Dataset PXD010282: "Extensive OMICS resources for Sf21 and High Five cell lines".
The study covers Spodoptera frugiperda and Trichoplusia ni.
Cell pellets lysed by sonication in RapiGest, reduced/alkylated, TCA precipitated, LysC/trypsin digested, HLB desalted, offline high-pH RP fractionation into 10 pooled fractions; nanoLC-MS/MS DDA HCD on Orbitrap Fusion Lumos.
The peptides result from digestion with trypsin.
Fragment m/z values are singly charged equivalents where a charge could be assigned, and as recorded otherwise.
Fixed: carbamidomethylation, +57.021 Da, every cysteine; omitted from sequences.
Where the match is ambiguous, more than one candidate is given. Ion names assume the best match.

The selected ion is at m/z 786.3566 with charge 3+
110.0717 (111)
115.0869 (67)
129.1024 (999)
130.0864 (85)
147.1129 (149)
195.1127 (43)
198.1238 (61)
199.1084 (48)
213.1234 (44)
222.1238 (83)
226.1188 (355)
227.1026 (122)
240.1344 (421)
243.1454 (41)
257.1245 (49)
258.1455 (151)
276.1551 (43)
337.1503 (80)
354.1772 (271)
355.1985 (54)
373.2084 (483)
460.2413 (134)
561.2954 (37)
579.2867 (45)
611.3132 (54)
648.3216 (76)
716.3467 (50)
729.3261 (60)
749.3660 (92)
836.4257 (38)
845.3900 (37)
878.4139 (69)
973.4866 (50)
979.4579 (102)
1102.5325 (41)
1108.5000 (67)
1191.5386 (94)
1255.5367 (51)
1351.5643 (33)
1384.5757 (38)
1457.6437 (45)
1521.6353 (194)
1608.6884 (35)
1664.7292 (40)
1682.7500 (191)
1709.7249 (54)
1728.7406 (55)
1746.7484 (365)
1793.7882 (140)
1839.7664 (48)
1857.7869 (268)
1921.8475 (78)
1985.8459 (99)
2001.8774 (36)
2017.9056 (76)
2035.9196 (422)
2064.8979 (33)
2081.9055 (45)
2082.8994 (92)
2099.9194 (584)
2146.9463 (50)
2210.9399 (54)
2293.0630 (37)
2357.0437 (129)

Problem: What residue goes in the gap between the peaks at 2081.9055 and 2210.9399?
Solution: The interval measures 129.0344 and matches glutamate (E), residue mass 129.0426.

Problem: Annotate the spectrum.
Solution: 147.1129: y1 +K | 276.1551: y2 +E | 373.2084: y3 +P | 460.2413: y4 +S | 561.2954: y5 +T | 648.3216: y6 +S | 749.3660: y7 +T | 878.4139: y8 +E | 979.4579: y9 +T | 1108.5000: y10 +E | 1255.5367: y11 +M[Oxidation] | 1384.5757: y12 +E | 1521.6353: y13 +H | 1746.7484: y15 +PQ | 2099.9194: y18 +PQQ | 258.1455: b2 +KE | 355.1985: b3 +P | 611.3132: b5 +QQ | 836.4257: b7 +PQ | 973.4866: b8 +H | 1102.5325: b9 +E | 1608.6884: b13 | 1709.7249: b14 +T | 2081.9055: b18 | 2210.9399: b19 +E | 129.1024: y1-H2O | 130.0864: y1-NH3 | 1191.5386: y11-CH4SO | 1457.6437: y13-CH4SO | 1682.7500: y15-CH4SO | 1728.7406: y15-H2O | 1857.7869: y16-NH3 | 1985.8459: y17-NH3 | 2035.9196: y18-CH4SO | 2082.8994: y18-NH3 | 240.1344: b2-H2O | 2017.9056: b18-CH4SO | 2064.8979: b18-NH3 | 2146.9463: b19-CH4SO | 2357.0437: parent | 198.1238: int PQ-CO | 199.1084: int EP-CO | 226.1188: int PQ | 227.1026: int EP | 257.1245: int QQ | 354.1772: int PQQ | 579.2867: int PQQPQ | 716.3467: int PQQPQH | 110.0717: immonium H

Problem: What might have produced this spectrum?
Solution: KEPQQPQHEM[Oxidation]ETETSTSPEK, 0.99

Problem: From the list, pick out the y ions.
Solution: y1, y2, y3, y4, y5, y6, y7, y8, y9, y10, y11, y12, y13, y15 and y18.